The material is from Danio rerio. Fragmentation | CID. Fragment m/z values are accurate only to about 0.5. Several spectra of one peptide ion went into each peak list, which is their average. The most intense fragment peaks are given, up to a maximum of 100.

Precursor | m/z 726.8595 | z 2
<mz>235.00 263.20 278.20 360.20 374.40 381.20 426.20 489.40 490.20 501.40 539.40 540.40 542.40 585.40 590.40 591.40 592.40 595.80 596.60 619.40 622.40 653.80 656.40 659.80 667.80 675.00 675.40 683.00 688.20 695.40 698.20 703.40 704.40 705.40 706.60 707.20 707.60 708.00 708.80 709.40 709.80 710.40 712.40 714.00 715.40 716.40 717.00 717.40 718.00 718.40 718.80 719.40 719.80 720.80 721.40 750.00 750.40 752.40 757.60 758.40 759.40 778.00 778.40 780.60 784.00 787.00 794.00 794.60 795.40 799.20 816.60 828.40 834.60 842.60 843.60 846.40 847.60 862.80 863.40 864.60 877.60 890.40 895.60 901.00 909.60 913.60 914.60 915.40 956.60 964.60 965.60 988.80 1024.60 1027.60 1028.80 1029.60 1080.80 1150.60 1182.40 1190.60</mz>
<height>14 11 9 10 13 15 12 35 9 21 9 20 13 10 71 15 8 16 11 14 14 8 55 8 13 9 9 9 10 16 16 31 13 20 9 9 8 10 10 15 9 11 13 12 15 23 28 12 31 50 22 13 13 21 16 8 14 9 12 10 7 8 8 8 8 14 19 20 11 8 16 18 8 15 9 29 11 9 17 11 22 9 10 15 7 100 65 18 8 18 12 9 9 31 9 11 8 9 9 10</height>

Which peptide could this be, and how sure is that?
- DFYNPLLTDAQR: 99%

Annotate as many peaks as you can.
913.60 -> y8+; 590.40 -> y5+; 914.60 -> y8+ 13C; 489.40 -> y4+; 703.40 -> y6+; 718.00 -> precursor-H2O++; 1027.60 -> y9+; 540.40 -> b4+; 964.60 -> b8+; 863.40 -> b7+; 816.60 -> y7+; 591.40 -> y5+ 13C; 619.40 -> b5-H2O+; 750.40 -> b6+; 704.40 -> y6+ 13C; 374.40 -> y3+; 426.20 -> b3+; 965.60 -> b8+ 13C; 864.60 -> b7+ 13C; 263.20 -> b2+; 1190.60 -> y10+; 490.20 -> y4+ 13C; 1150.60 -> b10+